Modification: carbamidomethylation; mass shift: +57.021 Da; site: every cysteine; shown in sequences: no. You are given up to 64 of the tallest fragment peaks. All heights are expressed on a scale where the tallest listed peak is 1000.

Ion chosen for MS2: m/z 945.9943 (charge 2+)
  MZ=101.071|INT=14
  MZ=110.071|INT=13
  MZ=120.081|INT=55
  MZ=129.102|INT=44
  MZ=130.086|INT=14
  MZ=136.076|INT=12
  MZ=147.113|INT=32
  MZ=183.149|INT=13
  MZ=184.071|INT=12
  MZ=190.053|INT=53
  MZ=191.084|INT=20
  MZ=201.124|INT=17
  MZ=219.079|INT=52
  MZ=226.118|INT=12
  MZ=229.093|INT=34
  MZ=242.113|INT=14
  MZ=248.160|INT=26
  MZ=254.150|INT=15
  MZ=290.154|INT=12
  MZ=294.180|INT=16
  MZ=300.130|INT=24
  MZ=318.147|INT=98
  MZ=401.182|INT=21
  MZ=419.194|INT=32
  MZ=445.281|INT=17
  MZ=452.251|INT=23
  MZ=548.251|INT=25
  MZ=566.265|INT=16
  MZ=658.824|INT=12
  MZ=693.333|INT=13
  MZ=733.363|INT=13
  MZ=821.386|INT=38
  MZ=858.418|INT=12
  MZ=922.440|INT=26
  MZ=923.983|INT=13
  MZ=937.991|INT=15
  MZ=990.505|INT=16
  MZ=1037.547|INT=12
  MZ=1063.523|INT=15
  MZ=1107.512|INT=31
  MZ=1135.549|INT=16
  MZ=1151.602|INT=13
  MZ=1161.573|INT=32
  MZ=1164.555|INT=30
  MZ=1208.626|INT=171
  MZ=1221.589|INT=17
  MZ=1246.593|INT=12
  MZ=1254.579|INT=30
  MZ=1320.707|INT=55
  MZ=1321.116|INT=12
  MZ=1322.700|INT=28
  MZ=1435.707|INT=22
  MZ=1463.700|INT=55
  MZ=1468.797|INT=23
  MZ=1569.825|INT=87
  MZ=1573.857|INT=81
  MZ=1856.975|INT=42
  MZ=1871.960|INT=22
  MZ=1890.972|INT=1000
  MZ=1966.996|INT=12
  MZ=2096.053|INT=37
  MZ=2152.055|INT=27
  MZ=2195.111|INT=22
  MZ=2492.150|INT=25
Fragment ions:
- 1890.972: prec
- 1573.857: y13
- 120.081: immonium F
- 129.102: y1-H2O
- 147.113: y1
- 248.160: y2
- 452.251: y4
- 130.086: y1-NH3
- 693.333: y6-H2O
- 136.076: immonium Y
- 858.418: y7
Leading candidate: TTDGYLLRLFCVGFTK 0.90
Modifications: only the fixed ones
Formula: C87H135N21O24S
Monoisotopic mass: 1889.9710 Da
Intensity explained: 46%
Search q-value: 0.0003

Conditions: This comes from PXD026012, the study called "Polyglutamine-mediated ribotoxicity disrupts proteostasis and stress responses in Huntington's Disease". Species in the dataset: Homo sapiens and Mus musculus. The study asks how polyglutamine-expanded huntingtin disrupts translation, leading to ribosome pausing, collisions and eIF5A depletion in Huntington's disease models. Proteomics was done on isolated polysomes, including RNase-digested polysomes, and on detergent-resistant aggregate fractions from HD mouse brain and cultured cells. Sample details: method: HCD, Orbitrap MS/MS peak list (MaxQuant). Peptides were produced with trypsin as the protease. Peaks come from MaxQuant's processed lists, in which most multiply charged fragments are given as 1+.